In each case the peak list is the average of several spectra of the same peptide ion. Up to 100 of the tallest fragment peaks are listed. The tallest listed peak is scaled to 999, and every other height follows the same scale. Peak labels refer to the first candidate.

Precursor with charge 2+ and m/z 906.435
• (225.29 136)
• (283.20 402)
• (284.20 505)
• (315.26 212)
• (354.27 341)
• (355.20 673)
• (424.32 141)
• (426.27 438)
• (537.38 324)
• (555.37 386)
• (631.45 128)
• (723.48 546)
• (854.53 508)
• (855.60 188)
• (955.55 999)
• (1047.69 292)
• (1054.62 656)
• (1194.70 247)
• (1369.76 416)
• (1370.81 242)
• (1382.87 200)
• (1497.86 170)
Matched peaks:
| m/z | ion |
|---|---|
| 283.20 | b3-H2O |
| 284.20 | b3-NH3 |
| 354.27 | b4-H2O |
| 355.20 | b4-NH3 |
| 426.27 | b5-NH3 |
| 537.38 | y4 |
| 555.37 | b6-NH3 |
| 723.48 | y6 |
| 854.53 | y7 |
| 855.60 | y7+i |
| 955.55 | y8 |
| 1054.62 | y9 |
| 1369.76 | y11 |
| 1370.81 | y11+i |
Shortlist:
1. QATAAEWVTMVSDFQK, fairly high, 90%
Modifications: none
Residues whose order the peaks leave open: Q1-A5, E6-W7, V11-S12, D13-K16

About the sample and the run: The sample was taken from Zea mays. The fragments were produced by HCD. Fragments were measured at unit resolution, so match them within 0.5 m/z.